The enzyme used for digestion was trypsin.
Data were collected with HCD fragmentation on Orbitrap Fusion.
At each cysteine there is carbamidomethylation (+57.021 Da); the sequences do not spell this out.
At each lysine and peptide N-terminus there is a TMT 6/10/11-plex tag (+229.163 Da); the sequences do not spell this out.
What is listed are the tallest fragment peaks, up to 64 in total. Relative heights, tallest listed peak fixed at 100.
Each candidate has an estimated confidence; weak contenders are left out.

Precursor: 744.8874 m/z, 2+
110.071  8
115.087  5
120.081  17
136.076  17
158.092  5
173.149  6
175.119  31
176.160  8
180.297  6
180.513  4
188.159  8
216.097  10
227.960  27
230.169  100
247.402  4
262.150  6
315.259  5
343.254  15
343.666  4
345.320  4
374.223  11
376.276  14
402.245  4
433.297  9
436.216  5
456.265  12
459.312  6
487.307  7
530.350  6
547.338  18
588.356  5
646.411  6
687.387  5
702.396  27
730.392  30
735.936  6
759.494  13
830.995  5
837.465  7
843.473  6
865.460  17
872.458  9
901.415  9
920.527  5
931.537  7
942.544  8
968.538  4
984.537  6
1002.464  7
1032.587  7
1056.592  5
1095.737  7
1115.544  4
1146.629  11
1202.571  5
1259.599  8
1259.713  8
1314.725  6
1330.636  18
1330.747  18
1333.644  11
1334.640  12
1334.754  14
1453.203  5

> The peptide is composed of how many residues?
Number of residues: 12.

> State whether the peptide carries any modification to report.
No, there is none to report.

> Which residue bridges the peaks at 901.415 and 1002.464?
The two peaks differ by 101.049; this matches threonine (T), residue mass 101.048.

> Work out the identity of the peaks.
intact tag 230.169, y1 175.119, b6 702.396, immonium F 120.081, b7 865.460, immonium Y 136.076, b2 374.223, internal TGG 216.097, y8 901.415, y9 1002.464, b3 487.307, a7 837.465, a3 459.312, y2 262.150, b4 588.356, y1-NH3 158.092, y11 1202.571, y10 1115.544

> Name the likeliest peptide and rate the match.
GSLTGGYFNTSR [near certain]